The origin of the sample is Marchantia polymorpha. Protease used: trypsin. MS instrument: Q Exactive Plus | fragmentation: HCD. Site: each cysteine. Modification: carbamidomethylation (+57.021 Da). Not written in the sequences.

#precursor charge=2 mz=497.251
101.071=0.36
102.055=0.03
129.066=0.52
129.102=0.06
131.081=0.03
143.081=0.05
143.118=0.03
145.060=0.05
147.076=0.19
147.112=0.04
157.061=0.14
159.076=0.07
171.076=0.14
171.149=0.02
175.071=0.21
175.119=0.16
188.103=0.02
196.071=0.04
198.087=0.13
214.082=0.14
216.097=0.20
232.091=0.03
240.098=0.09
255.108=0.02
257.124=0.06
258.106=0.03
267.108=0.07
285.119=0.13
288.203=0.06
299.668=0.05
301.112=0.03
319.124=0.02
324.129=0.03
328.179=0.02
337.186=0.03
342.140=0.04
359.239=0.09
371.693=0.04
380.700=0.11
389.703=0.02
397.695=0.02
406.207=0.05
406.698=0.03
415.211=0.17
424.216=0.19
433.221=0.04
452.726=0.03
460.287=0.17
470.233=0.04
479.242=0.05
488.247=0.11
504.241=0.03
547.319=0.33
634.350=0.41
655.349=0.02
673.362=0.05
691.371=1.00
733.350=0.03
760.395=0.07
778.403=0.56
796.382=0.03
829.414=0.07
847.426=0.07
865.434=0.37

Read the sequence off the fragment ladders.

Precursor (2+) at m/z 497.251: neutral mass 992.487 Da.

y series, read from the C-terminus, starting from water plus a proton (19.018):
y1 175.119: +156.101 = R
y2 288.203: +113.084 = L/I
y3 359.239: +71.036 = A
y4 460.287: +101.048 = T
y5 547.319: +87.032 = S
y6 634.350: +87.031 = S
y7 691.371: +57.021 = G
y8 778.403: +87.032 = S
y9 865.434: +87.031 = S
Delta (MH+ - last y): 128.06 = a mass that would fit Q, or A + G

b ions, from the N-terminus, starting at a proton (1.007):
b ion 129.066: +128.059 = a mass that would fit Q, or A + G
b ion 216.097: +87.031 = S

Partial sequence: (128.059 Da)SSGSSTALR. Any L could be I.

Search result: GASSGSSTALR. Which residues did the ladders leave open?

128.059 = GA (calculated 128.059)
The peptide's calculated mass is 992.489 Da.

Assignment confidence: 0.99
Identified fragments: 175.119 = y1, 288.203 = y2, 359.239 = y3, 460.287 = y4, 547.319 = y5, 634.350 = y6, 691.371 = y7, 778.403 = y8, 389.703 = y8++, 865.434 = y9, 433.221 = y9++, 129.066 = b2, 216.097 = b3, 673.362 = y7-H2O, 337.186 = y7-H2O++, 760.395 = y8-H2O, 380.700 = y8-H2O++, 847.426 = y9-H2O, 424.216 = y9-H2O++, 198.087 = b3-H2O, 285.119 = b4-H2O, 342.140 = b5-H2O, 101.071 = a2, 188.103 = a3, 488.247 = parent-H2O++, 131.081 = AS-CO internal, 145.060 = SG internal, 147.076 = SS-CO internal, 157.061 = SS-H2O internal, 159.076 = AS internal, 175.071 = SS internal, 214.082 = SSG-H2O internal, 232.091 = SSG internal, 319.124 = SSGS internal